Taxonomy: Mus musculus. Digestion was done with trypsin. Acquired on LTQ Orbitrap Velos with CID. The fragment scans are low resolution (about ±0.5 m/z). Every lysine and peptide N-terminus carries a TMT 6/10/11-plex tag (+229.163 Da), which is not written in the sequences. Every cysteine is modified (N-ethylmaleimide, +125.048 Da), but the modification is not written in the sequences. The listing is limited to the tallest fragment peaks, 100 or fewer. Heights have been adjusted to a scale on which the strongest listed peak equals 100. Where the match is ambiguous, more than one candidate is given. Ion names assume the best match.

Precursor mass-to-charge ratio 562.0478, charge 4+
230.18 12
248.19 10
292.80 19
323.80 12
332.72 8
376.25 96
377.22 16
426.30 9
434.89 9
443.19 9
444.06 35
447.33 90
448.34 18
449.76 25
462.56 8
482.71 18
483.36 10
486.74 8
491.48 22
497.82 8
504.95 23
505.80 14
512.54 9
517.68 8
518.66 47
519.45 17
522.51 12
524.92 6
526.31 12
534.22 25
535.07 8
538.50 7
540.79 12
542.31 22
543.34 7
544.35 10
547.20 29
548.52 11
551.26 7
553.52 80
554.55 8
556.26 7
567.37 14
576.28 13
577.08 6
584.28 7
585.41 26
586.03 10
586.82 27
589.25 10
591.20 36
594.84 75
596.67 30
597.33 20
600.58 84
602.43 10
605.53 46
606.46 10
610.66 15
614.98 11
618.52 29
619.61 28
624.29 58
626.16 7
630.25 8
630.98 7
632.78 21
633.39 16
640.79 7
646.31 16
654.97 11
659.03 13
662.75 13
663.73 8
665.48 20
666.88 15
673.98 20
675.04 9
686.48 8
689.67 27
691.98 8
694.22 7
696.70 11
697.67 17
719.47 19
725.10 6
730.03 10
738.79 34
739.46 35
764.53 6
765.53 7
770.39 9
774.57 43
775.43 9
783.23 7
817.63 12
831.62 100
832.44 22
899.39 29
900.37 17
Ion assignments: 376.25 -> y(1), 377.22 -> y(1) isotope, 443.19 -> b(2), 447.33 -> y(2), 448.34 -> y(2) isotope, 491.48 -> y(7)++, 518.66 -> b(6)++, 542.31 -> b(3), 543.34 -> b(3) isotope, 584.28 -> y(3), 600.58 -> b(12)+++, 605.53 -> y(8)++, 632.78 -> b(7)++, 673.98 -> y(9)++, 738.79 -> b(9)++ or y(10)++, 765.53 -> b(10)-H2O++, 770.39 -> b(4), 774.57 -> b(10)++, 831.62 -> b(11)++, 899.39 -> b(5), 900.37 -> b(5) isotope
Proposed peptides:
- VNVCEHCLVANHAK 0.99
PTMs: only the fixed ones
Elemental formula: C92[13C]8H159N25[15N]2O27S2
Precursor error: +3.2 ppm
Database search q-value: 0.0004
Source protein: Zinc finger protein-like 1 (Zfpl1, Q9DB43)
Location: 21-34
Neutral mass: 2244.162 Da